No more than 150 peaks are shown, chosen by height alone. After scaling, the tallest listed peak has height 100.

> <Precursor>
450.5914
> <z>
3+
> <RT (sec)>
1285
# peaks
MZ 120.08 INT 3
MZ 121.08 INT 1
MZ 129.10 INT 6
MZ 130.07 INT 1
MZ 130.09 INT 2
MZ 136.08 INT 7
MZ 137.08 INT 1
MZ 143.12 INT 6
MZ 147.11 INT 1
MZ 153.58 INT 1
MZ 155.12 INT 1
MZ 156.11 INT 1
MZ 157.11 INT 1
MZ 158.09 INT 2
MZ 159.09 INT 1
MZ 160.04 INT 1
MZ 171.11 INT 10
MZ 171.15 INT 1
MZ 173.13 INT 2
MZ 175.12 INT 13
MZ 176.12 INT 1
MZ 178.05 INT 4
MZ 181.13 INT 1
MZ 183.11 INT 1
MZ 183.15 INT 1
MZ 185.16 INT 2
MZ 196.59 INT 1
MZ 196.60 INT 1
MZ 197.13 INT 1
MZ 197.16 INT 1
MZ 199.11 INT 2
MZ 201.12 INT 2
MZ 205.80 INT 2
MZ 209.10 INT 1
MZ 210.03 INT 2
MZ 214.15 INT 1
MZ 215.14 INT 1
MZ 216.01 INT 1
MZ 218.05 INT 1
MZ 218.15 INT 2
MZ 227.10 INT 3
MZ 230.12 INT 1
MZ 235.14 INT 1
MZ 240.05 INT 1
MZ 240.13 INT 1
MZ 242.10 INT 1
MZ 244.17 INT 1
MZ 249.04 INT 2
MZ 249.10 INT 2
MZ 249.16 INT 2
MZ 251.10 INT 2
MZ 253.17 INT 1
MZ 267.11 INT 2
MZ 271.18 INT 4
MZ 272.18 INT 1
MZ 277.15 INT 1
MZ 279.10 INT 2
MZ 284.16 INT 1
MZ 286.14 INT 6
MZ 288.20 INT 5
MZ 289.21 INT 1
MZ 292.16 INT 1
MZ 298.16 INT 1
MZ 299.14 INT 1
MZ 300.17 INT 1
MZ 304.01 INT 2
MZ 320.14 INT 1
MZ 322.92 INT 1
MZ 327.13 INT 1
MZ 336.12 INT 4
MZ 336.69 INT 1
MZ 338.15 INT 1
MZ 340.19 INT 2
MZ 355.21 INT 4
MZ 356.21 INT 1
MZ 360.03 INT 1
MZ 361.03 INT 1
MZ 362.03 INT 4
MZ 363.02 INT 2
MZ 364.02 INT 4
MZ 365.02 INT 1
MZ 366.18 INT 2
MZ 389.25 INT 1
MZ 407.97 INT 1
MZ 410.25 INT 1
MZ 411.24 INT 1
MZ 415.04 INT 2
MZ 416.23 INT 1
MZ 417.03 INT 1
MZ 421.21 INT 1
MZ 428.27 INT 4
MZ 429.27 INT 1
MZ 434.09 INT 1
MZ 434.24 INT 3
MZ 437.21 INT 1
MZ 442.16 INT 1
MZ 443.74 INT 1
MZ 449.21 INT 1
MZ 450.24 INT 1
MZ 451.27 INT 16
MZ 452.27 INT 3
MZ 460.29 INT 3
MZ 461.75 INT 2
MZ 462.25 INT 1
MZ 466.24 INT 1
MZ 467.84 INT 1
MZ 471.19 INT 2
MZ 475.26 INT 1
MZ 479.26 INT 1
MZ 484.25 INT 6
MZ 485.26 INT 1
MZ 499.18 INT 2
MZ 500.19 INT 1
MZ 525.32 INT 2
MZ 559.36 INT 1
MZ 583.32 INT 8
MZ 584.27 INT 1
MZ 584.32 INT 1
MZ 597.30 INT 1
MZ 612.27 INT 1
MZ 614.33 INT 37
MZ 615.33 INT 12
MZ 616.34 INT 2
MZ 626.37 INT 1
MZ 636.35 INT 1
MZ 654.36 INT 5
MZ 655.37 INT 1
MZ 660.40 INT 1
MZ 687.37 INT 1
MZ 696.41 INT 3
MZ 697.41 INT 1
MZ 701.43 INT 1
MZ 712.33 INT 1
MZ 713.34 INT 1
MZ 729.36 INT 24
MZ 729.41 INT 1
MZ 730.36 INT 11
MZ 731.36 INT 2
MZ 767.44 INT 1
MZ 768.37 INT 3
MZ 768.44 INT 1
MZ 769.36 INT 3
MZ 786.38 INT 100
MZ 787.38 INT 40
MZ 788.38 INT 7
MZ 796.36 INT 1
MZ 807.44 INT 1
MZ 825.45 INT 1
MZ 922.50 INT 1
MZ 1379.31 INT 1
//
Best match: KWLPELVEHAK [90%]
Mods: none; Formula: C64H100N16O16; Calculated monoisotopic mass: 1348.7503 Da; Share of listed intensity explained: 13%; From protein: Methylmalonate-semialdehyde/malonate-semialdehyde dehydrogenase [acylating], mitochondrial (ALDH6A1, Q02252); Neutral mass: 1348.752 Da
Fragment assignments:
y1-H2O: 129.10
y1-NH3: 130.09
y1: 147.11
b2^2: 158.09
imm. W: 159.09
y2-NH3: 201.12
y2: 218.15
y5^2: 292.16
b2-NH3: 298.16
y3: 355.21
y3 iso1: 356.21
b3-H2O: 410.25
b3-NH3: 411.24
b3: 428.27
b3 iso1: 429.27
y8^2: 461.75
y8^2 iso1: 462.25
y4-H2O: 466.24
y4: 484.25
y4 iso1: 485.26
b4: 525.32
y5: 583.32
y5 iso1: 584.32
a5: 626.37
b5-H2O: 636.35
b5: 654.36
b5 iso1: 655.37
y6: 696.41
y6 iso1: 697.41
b6: 767.44
b6 iso1: 768.44
y7-H2O: 807.44
y7: 825.45
y8: 922.50

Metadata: The origin of the sample is Homo sapiens. Enzyme: trypsin. Instrument: Q Exactive HF, HCD.